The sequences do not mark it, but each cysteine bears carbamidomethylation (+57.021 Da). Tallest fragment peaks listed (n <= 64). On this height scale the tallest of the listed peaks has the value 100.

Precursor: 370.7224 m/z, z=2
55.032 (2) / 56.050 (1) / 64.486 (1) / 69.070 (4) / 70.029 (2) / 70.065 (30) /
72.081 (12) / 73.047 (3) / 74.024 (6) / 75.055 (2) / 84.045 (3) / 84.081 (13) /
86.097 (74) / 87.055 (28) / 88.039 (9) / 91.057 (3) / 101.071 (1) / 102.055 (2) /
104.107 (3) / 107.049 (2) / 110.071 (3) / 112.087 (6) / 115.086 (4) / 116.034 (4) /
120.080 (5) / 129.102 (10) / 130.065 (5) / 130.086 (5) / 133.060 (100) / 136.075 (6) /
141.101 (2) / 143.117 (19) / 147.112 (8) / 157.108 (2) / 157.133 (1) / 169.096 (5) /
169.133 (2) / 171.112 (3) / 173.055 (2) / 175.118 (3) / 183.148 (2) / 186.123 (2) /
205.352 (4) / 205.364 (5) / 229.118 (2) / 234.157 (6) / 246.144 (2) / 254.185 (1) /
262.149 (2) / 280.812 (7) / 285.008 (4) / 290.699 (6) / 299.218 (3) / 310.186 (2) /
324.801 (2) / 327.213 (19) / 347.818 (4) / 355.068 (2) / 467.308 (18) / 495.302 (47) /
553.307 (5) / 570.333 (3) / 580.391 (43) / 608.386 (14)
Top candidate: GIRPAIN, 0.85
Mods: none; Chemical formula: C32H57N11O9; Monoisotopic mass: 739.4341 Da; Precursor error: -5.2 ppm; Share of listed intensity explained: 71%; Backbone bonds with an ion: 4 of 6; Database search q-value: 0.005; Order not fixed by the main ion series: G1-I2, P4-A5
Interpreted peaks:
y1	133.06
y2	246.14
y5	570.33
b2	171.11
b3	327.21
b5	495.30
b6	608.39
y1-17	116.03
y2-17	229.12
y5-17	553.31
b3-17	310.19
a2	143.12
a3	299.22
a5	467.31
a6	580.39
internal PA-28	141.10
internal PA	169.10
Imm-P	70.07
Imm-L/I	86.10
Imm-N	87.06
Imm-R-17	112.09

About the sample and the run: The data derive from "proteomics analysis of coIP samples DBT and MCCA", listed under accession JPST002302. Organism of origin: Mus musculus. Heart lysates in RIPA buffer immunoprecipitated with anti-DBT, anti-MCCA or IgG on protein G beads; tryptic peptides analysed label-free by nanoLC C18 on Q Exactive HF, positive ESI, data-dependent acquisition. The proteins were cleaved with trypsin. Fragmentation: HCD.